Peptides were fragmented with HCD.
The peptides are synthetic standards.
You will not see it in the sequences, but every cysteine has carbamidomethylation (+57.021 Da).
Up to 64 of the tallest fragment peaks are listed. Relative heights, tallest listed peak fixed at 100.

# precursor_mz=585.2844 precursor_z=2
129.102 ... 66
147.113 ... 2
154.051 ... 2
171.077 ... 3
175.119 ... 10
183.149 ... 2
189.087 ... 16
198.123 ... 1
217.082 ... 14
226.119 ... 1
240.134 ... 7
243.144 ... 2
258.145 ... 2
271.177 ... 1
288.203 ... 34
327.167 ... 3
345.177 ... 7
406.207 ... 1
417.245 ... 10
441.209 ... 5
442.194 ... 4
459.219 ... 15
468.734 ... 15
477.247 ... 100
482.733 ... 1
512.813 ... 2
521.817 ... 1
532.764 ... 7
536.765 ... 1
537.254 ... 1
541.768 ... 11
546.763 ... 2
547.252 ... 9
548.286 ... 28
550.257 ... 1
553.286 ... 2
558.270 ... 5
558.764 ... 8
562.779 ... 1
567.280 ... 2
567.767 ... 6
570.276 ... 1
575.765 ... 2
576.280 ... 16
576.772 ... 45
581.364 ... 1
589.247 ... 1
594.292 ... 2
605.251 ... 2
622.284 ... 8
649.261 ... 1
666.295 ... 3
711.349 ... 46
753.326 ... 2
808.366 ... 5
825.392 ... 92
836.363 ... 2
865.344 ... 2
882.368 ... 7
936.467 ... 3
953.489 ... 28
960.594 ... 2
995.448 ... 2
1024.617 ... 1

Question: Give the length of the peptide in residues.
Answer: 9 residues long.

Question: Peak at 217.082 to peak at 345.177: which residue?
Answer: The gap equals 128.095 and corresponds to lysine (K), which has a residue mass of 128.095.

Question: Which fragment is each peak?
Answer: y1 (175.12) | a2 (189.09) | b2 (217.08) | internal-EK-H2O (240.13) | internal-KN (243.14) | internal-EK (258.15) | y2-NH3 (271.18) | y2 (288.20) | b3-H2O (327.17) | b3 (345.18) | internal-KNY (406.21) | y3 (417.25) | b4-H2O (441.21) | b4-NH3 (442.19) | b4 (459.22) | y7-NH3^2+ (468.73) | y7^2+ (477.25) | y8-H2O^2+ (532.76) | y8^2+ (541.77) | y4 (548.29) | precursor-H2O^2+ (576.28) | precursor-NH3^2+ (576.77) | a5 (594.29) | b5-NH3 (605.25) | b5 (622.28) | y5 (711.35) | b6 (753.33) | y6-NH3 (808.37) | y6 (825.39) | b7-NH3 (865.34) | b7 (882.37) | y7-NH3 (936.47) | y7 (953.49) | b8 (995.45)

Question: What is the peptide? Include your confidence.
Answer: SEKNYMELR
Confidence: near certain

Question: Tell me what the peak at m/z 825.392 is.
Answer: The peak at m/z 825.392 comes from y6, that is, the last 6 residues (NYMELR), charge 1+.

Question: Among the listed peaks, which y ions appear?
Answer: y1, y2, y3, y4, y5, y6, y7 and y8.

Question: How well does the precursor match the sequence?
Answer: The deviation from the calculated m/z of 585.2846 is -0.4 ppm.